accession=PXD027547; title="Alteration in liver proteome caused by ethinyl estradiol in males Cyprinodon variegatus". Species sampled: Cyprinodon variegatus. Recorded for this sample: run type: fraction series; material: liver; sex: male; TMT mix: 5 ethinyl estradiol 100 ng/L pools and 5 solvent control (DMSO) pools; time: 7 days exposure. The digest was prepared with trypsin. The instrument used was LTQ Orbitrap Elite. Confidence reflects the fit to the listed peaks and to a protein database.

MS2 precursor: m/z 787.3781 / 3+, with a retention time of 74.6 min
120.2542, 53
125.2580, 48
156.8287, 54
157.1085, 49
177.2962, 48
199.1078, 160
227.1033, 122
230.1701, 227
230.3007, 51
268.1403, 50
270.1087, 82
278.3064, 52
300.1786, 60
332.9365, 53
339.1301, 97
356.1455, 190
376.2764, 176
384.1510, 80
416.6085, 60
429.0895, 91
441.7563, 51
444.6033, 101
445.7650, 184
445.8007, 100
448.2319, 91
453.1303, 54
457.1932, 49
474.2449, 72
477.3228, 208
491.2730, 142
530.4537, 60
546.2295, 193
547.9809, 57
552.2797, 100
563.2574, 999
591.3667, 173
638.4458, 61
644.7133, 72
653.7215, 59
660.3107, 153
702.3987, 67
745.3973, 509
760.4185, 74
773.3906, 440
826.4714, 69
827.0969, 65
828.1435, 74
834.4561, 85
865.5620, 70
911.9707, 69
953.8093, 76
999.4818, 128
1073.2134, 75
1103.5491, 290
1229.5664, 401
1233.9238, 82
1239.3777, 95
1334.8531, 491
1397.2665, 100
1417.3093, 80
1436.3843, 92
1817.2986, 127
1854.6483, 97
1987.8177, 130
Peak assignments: 376.2764 (y1 +K(tmt)) | 477.3228 (y2 +T) | 591.3667 (y3 +N) | 834.4561 (y5 +NE) | 1103.5491 (y8 +PGD) | 552.2797 (y8^2) | 448.2319 (b3 +RQY) | 563.2574 (b4 +D) | 660.3107 (b5 +P) | 773.3906 (b6 +L) | 999.4818 (b8 +PE) | 702.3987 (y4-H2O) | 268.1403 (b2-NH3) | 546.2295 (b4-NH3) | 745.3973 (a6) | 270.1087 (PGD internal) | 356.1455 (PEE internal) | 384.1510 (PGDN internal) | 230.1701 (tag ion)
Possible peptides:
#1 RQYDPLPEEEPGDNENTK(tmt) [high, 99%]
PTMs: a TMT 6/10/11-plex tag on K18 | Error: -0.3 ppm | Matched intensity: 49% | Cleavages seen: 10 of 17 | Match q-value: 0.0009